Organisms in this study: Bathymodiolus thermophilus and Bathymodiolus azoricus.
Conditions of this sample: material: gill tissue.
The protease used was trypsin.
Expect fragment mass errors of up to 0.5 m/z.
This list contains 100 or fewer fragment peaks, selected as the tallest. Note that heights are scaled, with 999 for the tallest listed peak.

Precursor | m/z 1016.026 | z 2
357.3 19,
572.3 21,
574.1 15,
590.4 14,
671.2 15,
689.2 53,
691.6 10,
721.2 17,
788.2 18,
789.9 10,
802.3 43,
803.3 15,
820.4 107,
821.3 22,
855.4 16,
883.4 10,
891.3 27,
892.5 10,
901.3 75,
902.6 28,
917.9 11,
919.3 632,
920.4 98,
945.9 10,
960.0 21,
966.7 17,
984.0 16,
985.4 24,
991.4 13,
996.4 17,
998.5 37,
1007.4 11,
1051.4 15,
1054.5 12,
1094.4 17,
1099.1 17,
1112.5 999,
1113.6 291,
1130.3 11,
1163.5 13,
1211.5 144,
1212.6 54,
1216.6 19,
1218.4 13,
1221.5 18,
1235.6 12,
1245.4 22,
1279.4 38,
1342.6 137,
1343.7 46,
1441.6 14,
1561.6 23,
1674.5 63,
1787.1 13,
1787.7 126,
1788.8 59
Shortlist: {"VM(ox)VEDVMVPDSTEILLPK": "very strong, 99%"}
Explained intensity: 83%; Backbone bonds with an ion: 6 of 17; Order taken from the database: V1-V6, P9-S11, T12-I14, P17-K18
Assignments:
ion	m/z
y10	1112.5
b8	919.3
y10 M+1	1113.6
y11	1211.5
y12	1342.6
b16	1787.7
b7	820.4
b8 M+1	920.4
b8-18	901.3
b16 M+1	1788.8
y11 M+1	1212.6
b6	689.2
y12 M+1	1343.7
b7-18	802.3
a8	891.3
b14	1561.6
b7 M+1	821.3
b5-18	572.3
b6-18	671.2
b7-18 M+1	803.3
b11	1218.4